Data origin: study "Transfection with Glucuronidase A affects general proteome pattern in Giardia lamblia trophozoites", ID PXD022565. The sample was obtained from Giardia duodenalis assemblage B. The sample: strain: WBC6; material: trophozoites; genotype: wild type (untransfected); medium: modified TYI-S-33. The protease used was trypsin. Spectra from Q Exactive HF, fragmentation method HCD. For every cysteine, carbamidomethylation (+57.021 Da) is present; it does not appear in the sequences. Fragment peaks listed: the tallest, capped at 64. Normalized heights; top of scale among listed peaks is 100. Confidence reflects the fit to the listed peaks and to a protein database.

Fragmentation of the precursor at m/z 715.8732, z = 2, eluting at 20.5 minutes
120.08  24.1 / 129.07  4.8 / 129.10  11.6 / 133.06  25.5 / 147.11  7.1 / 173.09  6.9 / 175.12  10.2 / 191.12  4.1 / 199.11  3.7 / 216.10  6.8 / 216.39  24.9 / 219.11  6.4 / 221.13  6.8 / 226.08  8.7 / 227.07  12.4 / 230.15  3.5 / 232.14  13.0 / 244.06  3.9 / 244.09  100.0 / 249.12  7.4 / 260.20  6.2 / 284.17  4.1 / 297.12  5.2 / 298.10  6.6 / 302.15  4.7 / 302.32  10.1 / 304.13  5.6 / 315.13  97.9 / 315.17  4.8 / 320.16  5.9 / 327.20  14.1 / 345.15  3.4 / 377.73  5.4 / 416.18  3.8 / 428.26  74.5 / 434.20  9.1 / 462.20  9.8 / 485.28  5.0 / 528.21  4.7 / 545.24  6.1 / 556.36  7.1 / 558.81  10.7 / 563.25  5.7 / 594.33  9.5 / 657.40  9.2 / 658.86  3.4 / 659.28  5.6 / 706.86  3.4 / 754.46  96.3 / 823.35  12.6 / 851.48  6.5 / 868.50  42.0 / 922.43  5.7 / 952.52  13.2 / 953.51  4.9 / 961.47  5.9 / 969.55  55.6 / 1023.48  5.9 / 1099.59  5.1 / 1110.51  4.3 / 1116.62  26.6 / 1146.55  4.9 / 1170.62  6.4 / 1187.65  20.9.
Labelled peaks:
m/z 120.08: imm. F
m/z 175.12: y1
m/z 191.12: internal AF-CO
m/z 199.11: internal PT
m/z 216.10: a2
m/z 219.11: internal AF
m/z 221.13: internal FT-CO
m/z 226.08: b2-H2O
m/z 227.07: b2-NH3
m/z 230.15: internal TK
m/z 232.14: y2
m/z 244.09: b2
m/z 249.12: internal FT
m/z 297.12: b3-H2O
m/z 298.10: b3-NH3
m/z 302.15: internal AFT-H2O
m/z 315.13: b3
m/z 320.16: internal AFT
m/z 327.20: internal PTK
m/z 377.73: y7++
m/z 428.26: y4
m/z 434.20: a4
m/z 462.20: b4
m/z 485.28: y9++
m/z 545.24: b5-H2O
m/z 556.36: y5
m/z 558.81: y10++
m/z 563.25: b5
m/z 594.33: y11++
m/z 657.40: y6
m/z 659.28: b6-H2O
m/z 706.86: parent-H2O++
m/z 754.46: y7
m/z 851.48: y8-NH3
m/z 868.50: y8
m/z 952.52: y9-NH3
m/z 969.55: y9
m/z 1099.59: y10-NH3
m/z 1116.62: y10
m/z 1170.62: y11-NH3
m/z 1187.65: y11
Possible identities:
1) DQAFTNPTKPVGR [almost certain, 99%]
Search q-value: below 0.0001; Protein match: Carbamate kinase (QR46_2054, A0A132NV88); Neutral mass: 1429.732 Da; Order taken from the database: D1-Q2, P10-V11